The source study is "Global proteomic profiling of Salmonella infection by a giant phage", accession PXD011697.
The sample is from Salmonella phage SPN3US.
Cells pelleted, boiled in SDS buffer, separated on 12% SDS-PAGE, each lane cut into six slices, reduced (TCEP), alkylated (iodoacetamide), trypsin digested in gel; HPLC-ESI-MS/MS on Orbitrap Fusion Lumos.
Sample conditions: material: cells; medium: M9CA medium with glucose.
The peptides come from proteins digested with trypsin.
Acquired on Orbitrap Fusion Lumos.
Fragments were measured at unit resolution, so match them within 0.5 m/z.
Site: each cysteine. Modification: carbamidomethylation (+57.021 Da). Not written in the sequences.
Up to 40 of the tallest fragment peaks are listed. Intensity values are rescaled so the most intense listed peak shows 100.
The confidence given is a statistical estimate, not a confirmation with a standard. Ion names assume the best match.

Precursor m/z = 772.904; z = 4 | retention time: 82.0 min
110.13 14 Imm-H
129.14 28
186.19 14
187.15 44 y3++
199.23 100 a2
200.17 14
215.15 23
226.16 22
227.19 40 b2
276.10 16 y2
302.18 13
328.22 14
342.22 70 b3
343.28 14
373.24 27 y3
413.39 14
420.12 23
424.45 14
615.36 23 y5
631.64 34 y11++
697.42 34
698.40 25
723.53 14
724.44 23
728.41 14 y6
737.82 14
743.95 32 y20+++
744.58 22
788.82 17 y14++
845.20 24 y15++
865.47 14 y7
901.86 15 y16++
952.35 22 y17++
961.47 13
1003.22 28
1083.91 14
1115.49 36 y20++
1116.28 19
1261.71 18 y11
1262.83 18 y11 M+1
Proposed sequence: IIDVSGCDPQTTLLEGKPLADHLLEPTR
Estimated confidence: near certain
Theoretical neutral mass: 3087.5911 Da | Backbone bonds with an ion: 13 of 27 | Measured neutral mass: 3087.587 Da | Residues whose order the peaks leave open: V4-D8, P9-T11, E15-K17, P18-D21, L24-E25, T27-R28